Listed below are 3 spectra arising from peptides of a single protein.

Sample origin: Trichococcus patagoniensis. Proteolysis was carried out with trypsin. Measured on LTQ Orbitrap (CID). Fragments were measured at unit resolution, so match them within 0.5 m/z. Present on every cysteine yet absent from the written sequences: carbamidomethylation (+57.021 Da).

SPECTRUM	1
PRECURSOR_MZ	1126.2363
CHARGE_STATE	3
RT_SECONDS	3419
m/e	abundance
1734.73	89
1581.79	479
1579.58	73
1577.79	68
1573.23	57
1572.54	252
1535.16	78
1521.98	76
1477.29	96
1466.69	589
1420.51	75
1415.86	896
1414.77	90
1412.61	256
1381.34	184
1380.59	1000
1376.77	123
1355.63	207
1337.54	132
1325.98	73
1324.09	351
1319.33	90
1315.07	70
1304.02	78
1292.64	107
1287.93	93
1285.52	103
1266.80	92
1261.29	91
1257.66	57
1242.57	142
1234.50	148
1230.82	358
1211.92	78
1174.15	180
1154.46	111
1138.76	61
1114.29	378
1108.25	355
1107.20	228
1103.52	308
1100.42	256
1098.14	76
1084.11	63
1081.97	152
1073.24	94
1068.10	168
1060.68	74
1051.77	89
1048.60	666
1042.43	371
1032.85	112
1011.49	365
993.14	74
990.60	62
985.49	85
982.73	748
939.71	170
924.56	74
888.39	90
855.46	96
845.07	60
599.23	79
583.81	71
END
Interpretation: LTTETAIDALAAALGSVHGPYSGEPVLGFDEM[Oxidation]K
Confidence in the match: confident, 98%
Peak assignments:
599.23: b(6)-H2O+
855.46: y(7)+
939.71: y(17)++
982.73: y(18)++
1011.49: y(19)++
1068.10: y(20)++
1100.42: b(11)+
1103.52: y(21)++
1138.76: y(22)++
1154.46: b(24)-H2O++ or b(12)-NH3+
1211.92: b(25)++
1230.82: y(24)++
1242.57: b(13)+
1257.66: y(25)-H2O++
1266.80: y(25)++
1315.07: y(26)-H2O++
1324.09: y(26)++
1337.54: b(14)-H2O+ or b(28)-H2O++
1355.63: b(14)+
1380.59: y(27)++
1412.61: b(15)+
1415.86: y(28)++
1420.51: b(29)++
1466.69: y(29)++
1581.79: y(31)++

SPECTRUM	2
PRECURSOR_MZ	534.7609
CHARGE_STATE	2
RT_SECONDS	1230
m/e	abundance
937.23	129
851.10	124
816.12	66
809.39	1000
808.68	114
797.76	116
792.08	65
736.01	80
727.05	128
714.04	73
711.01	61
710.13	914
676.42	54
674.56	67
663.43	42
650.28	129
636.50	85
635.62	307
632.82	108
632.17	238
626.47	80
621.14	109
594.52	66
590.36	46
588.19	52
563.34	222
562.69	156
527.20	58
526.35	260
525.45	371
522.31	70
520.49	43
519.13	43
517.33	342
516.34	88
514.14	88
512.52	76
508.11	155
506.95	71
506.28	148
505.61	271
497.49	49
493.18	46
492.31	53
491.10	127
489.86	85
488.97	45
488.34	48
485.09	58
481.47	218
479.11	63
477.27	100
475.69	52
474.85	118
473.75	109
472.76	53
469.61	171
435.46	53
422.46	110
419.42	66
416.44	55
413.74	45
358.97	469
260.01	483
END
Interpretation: MQVFGSSNKA
Confidence in the match: confident, 99%
Peak assignments:
260.01: b(2)+
358.97: b(3)+
506.28: y(5)+ or b(4)+
525.45: p-H2O++
563.34: y(6)+ or b(5)+
632.17: b(6)-H2O+
650.28: b(6)+
710.13: y(7)+
711.01: y(7)+ iso1
809.39: y(8)+
937.23: y(9)+

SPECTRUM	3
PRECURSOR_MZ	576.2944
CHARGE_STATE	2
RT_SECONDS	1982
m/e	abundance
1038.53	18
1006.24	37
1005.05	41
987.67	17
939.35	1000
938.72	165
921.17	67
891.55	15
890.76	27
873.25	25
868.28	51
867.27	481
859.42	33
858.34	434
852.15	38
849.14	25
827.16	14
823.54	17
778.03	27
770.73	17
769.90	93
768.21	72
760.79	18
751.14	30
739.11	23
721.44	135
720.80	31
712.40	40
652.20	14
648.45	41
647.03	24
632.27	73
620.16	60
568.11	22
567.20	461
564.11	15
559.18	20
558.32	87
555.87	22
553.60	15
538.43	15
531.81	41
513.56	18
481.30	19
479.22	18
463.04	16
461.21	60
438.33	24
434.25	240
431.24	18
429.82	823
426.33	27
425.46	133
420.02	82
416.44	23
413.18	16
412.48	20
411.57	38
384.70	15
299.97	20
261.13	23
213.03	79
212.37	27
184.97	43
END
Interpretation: LVSMTDMLNK
Confidence in the match: confident, 99%
Peak assignments:
184.97: a(2)+
213.03: b(2)+
261.13: y(2)+
567.20: p-H2O++
620.16: y(5)+
647.03: b(6)+
721.44: y(6)+
778.03: b(7)+
852.15: y(7)+
873.25: b(8)-H2O+
921.17: y(8)-H2O+
939.35: y(8)+

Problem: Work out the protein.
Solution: Fructose-bisphosphate aldolase (C8U37_11733, A0A2T5IF45).

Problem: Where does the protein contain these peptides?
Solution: LVSMTDMLNK (4-13), LTTETAIDALAAALGSVHGPYSGEPVLGFDEMK (164-196), MQVFGSSNKA (276-285).

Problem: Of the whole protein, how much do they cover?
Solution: The peptides cover 53 of the 285 residues, i.e. 19%.